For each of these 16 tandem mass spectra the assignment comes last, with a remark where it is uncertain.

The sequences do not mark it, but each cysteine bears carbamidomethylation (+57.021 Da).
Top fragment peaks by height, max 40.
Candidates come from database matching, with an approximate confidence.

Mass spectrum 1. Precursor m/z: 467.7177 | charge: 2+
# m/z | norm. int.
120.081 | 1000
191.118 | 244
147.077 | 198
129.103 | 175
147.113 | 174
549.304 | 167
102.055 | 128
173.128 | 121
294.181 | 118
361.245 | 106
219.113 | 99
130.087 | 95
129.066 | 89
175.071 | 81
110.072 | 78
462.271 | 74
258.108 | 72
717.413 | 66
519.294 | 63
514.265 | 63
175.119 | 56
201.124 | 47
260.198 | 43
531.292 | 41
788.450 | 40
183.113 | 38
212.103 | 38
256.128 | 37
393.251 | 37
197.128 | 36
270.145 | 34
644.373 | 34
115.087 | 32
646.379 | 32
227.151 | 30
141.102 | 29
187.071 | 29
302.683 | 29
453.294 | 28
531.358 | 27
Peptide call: SSISS[Phospho]VFK (80%); alternatively SSIS[Phospho]SVFK (15%)
Measured neutral mass: 933.421 Da
Identified fragments for the first candidate:
imm. F 120.081
y1-H2O 129.103
y1-NH3 130.087
a2 147.077
y1 147.113
int. SI-CO 173.128
b2 175.071
int. SI-H2O 183.113
int. SI 201.124
b3-H2O 270.145
y2 294.181
y3 393.251
y4-H3PO4 462.271
y5-H3PO4 549.304

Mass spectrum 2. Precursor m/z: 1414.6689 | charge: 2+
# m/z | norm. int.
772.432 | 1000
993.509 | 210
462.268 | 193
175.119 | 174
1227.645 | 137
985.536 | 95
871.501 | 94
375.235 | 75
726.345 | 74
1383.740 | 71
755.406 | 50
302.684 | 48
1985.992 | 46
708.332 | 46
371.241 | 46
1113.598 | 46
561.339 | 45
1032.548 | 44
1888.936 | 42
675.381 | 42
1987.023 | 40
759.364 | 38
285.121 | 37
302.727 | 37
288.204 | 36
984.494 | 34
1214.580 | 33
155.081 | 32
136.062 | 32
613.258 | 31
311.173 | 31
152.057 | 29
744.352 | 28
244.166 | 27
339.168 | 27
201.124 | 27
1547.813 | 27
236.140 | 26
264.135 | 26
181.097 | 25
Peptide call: unassigned
Measured neutral mass: 2827.323 Da

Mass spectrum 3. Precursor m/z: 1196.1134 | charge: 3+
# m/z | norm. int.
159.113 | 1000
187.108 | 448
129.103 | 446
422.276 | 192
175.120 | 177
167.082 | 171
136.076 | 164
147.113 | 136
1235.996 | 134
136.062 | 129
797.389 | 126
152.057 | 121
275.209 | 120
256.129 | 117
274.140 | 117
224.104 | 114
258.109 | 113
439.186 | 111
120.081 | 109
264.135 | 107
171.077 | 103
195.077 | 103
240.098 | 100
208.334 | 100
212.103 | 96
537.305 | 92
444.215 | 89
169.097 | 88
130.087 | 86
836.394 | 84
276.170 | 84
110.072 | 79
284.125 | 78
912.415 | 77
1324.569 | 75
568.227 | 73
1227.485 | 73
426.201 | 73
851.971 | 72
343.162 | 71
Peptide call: unknown
Measured neutral mass: 3585.318 Da

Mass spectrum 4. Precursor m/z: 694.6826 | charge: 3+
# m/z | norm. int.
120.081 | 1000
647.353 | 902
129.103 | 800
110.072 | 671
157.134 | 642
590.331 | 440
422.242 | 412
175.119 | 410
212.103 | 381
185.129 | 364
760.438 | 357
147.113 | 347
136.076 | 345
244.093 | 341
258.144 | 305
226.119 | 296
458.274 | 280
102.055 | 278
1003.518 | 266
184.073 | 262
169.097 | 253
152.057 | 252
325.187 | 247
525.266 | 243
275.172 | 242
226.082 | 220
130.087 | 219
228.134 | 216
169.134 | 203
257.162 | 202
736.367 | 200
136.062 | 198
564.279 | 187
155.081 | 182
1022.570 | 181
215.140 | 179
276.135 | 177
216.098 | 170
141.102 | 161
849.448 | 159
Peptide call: unknown
Measured neutral mass: 2081.026 Da

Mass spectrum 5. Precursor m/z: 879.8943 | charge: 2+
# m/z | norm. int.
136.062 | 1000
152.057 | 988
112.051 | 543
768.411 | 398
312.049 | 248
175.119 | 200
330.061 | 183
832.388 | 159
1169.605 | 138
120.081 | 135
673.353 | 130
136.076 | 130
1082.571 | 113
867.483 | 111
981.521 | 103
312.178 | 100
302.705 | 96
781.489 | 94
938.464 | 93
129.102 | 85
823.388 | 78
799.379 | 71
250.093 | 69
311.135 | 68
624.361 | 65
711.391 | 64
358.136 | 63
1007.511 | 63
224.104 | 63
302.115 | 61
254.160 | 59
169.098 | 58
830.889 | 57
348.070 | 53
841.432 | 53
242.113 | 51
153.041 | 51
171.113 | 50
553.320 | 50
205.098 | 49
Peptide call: YS[Phospho]STASTNVGSAAAVHR (40%); alternatively YSS[Phospho]TASTNVGSAAAVHR (35%); alternatively YSST[Phospho]ASTNVGSAAAVHR (20%)
Measured neutral mass: 1757.774 Da
Identified fragments for the first candidate:
imm. Y 136.076
y1 175.119
y2 312.178
y5 553.320
y6 624.361
y7 711.391
y8 768.411
y9 867.483
y10 981.521
y11 1082.571
y12 1169.605

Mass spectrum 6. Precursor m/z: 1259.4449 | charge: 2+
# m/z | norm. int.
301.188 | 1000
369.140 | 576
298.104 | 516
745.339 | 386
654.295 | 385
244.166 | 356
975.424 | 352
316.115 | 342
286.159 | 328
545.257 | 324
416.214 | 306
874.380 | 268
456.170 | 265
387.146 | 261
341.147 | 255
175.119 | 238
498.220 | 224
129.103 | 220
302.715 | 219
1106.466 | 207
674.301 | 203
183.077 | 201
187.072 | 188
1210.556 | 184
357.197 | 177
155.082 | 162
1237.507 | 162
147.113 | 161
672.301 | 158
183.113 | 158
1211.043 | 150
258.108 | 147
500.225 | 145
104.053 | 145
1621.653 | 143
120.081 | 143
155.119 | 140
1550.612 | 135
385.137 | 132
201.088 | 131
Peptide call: EADAMS[Phospho]IADT[Phospho]DMMTEAEEDGPK as its M+1 isotope (99%)
Formula: C93H151N23O48P2S3
Backbone bonds with an ion: 13 of 21
Measured neutral mass: 2516.875 Da (M+1 peak)
Identified fragments:
imm. M 104.053
y1-H2O 129.103
y1 147.113
int. GP 155.082
b2-H2O 183.077
int. AD 187.072
b2 201.088
y2 244.166
int. ADA 258.108
b3-H2O 298.104
y3 301.188
b3 316.115
b4-H2O 369.140
y4 416.214
y5 545.257
y6 674.301
y7 745.339
y8 874.380
y9 975.424
y10 1106.466
y11 1237.507
y14-H3PO4 1550.612
y15-H3PO4 1621.653

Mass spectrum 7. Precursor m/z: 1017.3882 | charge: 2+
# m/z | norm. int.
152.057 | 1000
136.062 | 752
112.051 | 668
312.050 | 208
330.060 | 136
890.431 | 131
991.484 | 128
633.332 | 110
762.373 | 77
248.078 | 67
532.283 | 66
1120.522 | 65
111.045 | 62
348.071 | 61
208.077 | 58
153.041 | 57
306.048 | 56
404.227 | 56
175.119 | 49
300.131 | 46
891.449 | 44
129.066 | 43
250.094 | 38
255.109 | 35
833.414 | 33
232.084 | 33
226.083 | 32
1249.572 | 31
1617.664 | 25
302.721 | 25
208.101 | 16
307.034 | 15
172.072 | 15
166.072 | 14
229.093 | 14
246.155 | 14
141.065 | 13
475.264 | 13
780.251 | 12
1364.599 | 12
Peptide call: no reliable match
Measured neutral mass: 2032.762 Da

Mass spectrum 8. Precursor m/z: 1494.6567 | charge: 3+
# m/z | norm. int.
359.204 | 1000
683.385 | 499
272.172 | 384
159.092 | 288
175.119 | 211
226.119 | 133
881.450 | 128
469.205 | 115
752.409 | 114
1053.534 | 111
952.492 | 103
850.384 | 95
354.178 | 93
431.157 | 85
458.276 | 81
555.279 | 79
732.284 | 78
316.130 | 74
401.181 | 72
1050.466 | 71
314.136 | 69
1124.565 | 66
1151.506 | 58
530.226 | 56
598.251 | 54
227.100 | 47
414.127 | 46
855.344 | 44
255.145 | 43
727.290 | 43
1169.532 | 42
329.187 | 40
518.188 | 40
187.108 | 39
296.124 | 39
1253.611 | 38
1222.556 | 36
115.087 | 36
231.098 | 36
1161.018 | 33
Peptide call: not identified
Measured neutral mass: 4480.948 Da

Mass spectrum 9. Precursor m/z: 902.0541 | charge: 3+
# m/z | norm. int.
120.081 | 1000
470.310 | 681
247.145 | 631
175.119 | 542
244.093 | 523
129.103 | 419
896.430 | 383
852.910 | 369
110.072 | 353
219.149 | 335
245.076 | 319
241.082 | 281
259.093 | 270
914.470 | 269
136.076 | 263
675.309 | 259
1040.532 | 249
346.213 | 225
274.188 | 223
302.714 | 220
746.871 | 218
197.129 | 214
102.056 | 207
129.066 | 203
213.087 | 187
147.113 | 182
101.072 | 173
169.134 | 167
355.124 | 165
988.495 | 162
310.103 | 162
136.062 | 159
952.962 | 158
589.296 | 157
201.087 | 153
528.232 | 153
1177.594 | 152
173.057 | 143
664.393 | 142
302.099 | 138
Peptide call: AGDEEEALSPDSLDHGS[Phospho]SYGHPVVR (85%); alternatively AGDEEEALSPDSLDHGSS[Phospho]YGHPVVR (15%)
Formula: C110H167N32O46P
Backbone bonds with an ion: 6 of 24
Measured neutral mass: 2703.140 Da
Identified fragments for the first candidate:
a2 101.072
imm. E 102.056
imm. H 110.072
b2 129.066
imm. Y 136.076
int. PV-CO 169.134
int. GD 173.057
y1 175.119
int. PV 197.129
int. EA 201.087
int. PD 213.087
int. EE-H2O 241.082
b3 244.093
int. DE 245.076
int. EE 259.093
y2 274.188
int. GDE 302.099
b4-H2O 355.124
y4 470.310
int. PDSLD 528.232
y11-H3PO4²⁺ 589.296
y6 664.393
y14-H3PO4²⁺ 746.871
y16-H3PO4²⁺ 852.910
y17-H3PO4²⁺ 896.430
y18-H3PO4²⁺ 952.962
y19-H3PO4²⁺ 988.495
y10-H3PO4 1040.532
y11-H3PO4 1177.594

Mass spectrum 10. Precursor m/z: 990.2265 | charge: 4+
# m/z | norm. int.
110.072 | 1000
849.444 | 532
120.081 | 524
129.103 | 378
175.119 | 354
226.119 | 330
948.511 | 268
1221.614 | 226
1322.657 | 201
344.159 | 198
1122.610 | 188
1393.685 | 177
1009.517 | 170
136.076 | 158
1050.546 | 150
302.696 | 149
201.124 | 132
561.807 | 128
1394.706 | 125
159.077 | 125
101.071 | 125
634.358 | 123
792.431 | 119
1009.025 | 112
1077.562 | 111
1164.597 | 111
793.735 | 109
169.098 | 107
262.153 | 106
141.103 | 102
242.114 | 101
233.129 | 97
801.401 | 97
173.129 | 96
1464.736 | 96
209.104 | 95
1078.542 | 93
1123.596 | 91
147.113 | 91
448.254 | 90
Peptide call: unidentified
Measured neutral mass: 3956.877 Da

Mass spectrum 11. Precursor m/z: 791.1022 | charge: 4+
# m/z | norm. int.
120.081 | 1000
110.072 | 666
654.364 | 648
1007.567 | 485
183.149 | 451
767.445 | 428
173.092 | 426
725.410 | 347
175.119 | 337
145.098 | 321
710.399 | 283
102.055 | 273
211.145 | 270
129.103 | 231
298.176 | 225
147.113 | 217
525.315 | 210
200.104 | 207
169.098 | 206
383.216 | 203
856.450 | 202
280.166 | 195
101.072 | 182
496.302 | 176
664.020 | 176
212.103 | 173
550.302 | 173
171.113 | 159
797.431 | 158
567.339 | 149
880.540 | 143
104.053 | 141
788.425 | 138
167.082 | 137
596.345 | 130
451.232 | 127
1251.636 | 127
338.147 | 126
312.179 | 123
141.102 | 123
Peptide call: none found
Measured neutral mass: 3160.380 Da

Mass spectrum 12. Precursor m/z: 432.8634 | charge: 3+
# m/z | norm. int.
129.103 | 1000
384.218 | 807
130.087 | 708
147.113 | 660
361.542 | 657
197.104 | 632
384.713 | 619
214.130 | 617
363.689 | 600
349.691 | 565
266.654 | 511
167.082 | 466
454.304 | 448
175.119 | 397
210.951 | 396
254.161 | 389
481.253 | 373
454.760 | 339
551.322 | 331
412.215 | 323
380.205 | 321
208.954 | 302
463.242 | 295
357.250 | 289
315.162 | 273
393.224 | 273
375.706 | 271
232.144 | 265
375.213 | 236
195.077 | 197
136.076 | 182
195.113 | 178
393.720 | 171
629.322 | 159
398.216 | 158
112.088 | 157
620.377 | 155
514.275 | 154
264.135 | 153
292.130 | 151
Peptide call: GRPST[Phospho]PS[Phospho]PPLK (90%); alternatively GRPS[Phospho]TPS[Phospho]PPLK (10%)
Formula: C50H87N15O21P2
Backbone bonds with an ion: 5 of 10
Measured neutral mass: 1295.568 Da
Identified fragments for the first candidate:
imm. R-NH3 112.088
y1-H2O 129.103
y1-NH3 130.087
y1 147.113
b2-NH3 197.104
b2 214.130
y3 357.250
b4-H2O 380.205
b4 398.216
y4 454.304
b5-H3PO4 481.253
y6-H3PO4 620.377

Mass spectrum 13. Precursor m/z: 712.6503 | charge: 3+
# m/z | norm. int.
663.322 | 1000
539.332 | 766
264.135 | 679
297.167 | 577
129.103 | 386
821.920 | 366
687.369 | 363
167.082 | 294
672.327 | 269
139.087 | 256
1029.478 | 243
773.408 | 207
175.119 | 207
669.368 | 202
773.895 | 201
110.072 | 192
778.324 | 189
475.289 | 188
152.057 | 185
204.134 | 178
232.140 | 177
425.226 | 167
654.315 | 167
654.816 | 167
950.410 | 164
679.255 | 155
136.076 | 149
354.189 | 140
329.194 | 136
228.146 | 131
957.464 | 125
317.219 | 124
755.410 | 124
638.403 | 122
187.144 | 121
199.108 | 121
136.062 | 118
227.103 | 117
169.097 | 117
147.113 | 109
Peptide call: RNT[Phospho]ASS[Phospho]VATLSSNPDGTLGK (40%); alternatively RNT[Phospho]AS[Phospho]SVATLSSNPDGTLGK (35%); alternatively RNTAS[Phospho]S[Phospho]VATLSSNPDGTLGK (10%)
Measured neutral mass: 2134.929 Da
Identified fragments for the first candidate:
y1-H2O 129.103
y1 147.113
y2 204.134
y3 317.219
b3-H3PO4 354.189
b4-H3PO4 425.226
y5 475.289
b6-H3PO4 679.255
y7 687.369
b7-H3PO4 778.324
b9-H3PO4 950.410
y10-H2O 957.464

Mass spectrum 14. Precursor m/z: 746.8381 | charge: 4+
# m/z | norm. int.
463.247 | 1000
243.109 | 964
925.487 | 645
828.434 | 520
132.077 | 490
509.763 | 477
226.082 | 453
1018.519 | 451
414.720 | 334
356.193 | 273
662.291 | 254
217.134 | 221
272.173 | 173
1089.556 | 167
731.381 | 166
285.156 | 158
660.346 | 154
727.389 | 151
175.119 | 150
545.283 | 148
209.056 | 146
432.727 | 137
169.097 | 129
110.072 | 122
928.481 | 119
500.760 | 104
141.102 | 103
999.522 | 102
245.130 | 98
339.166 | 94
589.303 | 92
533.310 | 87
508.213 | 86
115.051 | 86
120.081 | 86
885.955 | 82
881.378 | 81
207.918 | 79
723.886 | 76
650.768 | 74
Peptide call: unknown
Measured neutral mass: 2983.323 Da

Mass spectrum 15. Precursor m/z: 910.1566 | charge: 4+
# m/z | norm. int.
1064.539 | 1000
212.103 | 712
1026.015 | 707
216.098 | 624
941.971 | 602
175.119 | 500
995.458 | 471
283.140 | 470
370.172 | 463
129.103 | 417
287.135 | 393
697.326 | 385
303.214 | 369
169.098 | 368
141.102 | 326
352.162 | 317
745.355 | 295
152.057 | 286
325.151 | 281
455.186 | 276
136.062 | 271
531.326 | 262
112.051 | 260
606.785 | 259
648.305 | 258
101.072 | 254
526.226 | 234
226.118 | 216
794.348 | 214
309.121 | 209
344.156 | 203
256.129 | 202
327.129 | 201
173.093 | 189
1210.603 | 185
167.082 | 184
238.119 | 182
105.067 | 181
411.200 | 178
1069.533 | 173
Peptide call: no reliable match
Measured neutral mass: 3636.597 Da

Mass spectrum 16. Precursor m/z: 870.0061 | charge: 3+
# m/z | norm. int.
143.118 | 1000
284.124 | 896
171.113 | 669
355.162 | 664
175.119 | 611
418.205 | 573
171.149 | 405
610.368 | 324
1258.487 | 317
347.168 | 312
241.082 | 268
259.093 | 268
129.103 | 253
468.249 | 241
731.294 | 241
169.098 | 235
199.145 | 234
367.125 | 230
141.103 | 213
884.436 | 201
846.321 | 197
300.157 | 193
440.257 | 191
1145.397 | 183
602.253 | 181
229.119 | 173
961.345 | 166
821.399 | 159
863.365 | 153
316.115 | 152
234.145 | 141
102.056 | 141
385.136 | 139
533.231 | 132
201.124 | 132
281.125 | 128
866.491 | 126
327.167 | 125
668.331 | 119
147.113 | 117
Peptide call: no reliable match
Measured neutral mass: 2606.996 Da

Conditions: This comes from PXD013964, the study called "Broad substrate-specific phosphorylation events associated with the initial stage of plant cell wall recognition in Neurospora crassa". Source organism: Neurospora crassa. Instrument | Q Exactive.